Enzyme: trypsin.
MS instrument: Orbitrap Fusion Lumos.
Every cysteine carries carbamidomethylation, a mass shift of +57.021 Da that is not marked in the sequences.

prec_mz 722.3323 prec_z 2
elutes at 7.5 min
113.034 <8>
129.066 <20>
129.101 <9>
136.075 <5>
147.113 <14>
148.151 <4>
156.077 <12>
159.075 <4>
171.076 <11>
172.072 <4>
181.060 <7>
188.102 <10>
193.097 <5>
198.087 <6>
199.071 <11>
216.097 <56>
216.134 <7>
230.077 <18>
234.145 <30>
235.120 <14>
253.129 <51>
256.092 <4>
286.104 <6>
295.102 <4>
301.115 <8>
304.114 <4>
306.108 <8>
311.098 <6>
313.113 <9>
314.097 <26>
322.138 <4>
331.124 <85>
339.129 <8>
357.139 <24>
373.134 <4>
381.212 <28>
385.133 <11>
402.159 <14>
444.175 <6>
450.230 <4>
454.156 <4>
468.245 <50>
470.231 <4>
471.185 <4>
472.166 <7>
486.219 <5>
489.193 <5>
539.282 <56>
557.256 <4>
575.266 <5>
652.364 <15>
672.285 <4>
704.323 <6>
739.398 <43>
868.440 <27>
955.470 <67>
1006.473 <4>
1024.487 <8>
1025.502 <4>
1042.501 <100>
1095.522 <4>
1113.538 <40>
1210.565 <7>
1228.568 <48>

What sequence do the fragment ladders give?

The precursor sits at m/z 722.3323 with charge 2+, so the neutral mass is 1442.650 Da.

y ions in order from the C-terminus, measured from water plus a proton (19.018):
y1 147.113: +128.095 = K
y2 234.145: +87.032 = S
y3 381.212: +147.067 = F
y4 468.245: +87.033 = S
y5 539.282: +71.037 = A
y6 652.364: +113.082 = L/I
y7 739.398: +87.034 = S
y8 868.440: +129.042 = E
y9 955.470: +87.030 = S
y10 1042.501: +87.031 = S
y11 1113.538: +71.037 = A
y12 1228.568: +115.030 = D
Delta (MH+ - last y): 215.09 = a gap that could be N + T, or Q + S

b-ion ladder, read starting at the N-terminus, from a single proton (1.007):
b2 216.097: +215.090 = a gap that could be N + T, or Q + S
b3 331.124: +115.027 = D
b4 402.159: +71.035 = A
b5 489.193: +87.034 = S

Sequence with mass gaps: {215.090}DASSESLASFSK. Any L could be I.

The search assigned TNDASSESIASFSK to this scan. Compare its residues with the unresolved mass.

Gap 215.090 -> TN (215.091)
Peptide mass: 1442.653 Da (calculated).

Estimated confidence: confident, 99%
Identified fragments: {"y1-H2O": 129.10, "y1": 147.11, "internal AS": 159.08, "a2": 188.10, "b2-H2O": 198.09, "b2-NH3": 199.07, "b2": 216.10, "y2-H2O": 216.13, "internal ND": 230.08, "y2": 234.15, "internal SSE-H2O": 286.10, "internal NDA": 301.12, "internal SSE": 304.11, "b3-H2O": 313.11, "b3-NH3": 314.10, "internal SFS": 322.14, "b3": 331.12, "y3": 381.21, "b4-NH3": 385.13, "b4": 402.16, "y4-H2O": 450.23, "y4": 468.25, "b5-H2O": 471.19, "b5-NH3": 472.17, "b5": 489.19, "y5": 539.28, "y6": 652.36, "y7": 739.40, "y8": 868.44, "y9": 955.47, "y10-H2O": 1024.49, "y10": 1042.50, "y11-H2O": 1095.52, "y11": 1113.54, "y12-H2O": 1210.57, "y12": 1228.57}